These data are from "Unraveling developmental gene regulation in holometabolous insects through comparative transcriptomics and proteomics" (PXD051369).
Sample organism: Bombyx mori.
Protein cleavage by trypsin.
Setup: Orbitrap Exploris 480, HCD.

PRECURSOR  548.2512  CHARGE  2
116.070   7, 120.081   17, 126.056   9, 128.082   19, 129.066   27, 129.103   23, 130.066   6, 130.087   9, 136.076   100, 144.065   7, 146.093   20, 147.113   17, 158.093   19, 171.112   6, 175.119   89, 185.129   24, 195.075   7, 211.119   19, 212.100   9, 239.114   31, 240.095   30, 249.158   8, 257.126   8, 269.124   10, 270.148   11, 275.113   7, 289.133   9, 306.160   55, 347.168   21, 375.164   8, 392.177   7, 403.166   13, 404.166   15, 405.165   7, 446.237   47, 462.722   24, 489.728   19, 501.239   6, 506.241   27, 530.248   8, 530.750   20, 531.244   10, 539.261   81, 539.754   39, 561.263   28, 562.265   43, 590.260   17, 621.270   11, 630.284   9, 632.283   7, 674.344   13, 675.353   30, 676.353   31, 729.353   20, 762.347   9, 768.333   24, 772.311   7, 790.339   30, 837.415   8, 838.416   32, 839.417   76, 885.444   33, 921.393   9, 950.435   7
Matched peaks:
175.119 y(1) +R
306.160 y(2) +M
506.241 y(4) +AE
621.270 y(5) +D
768.333 y(6) +F
462.722 y(7)++ +R
590.260 b(4)
790.339 b(6) +AE
158.093 y(1)-NH3
289.133 y(2)-NH3
144.065 a(1)
562.265 a(4)
762.347 a(6)
120.081 Imm-F
Proposed peptide: [Acetyl]-ERFDAEMR, possible, 40% or anything else, possible, 60%
Observed mass: 1094.488 Da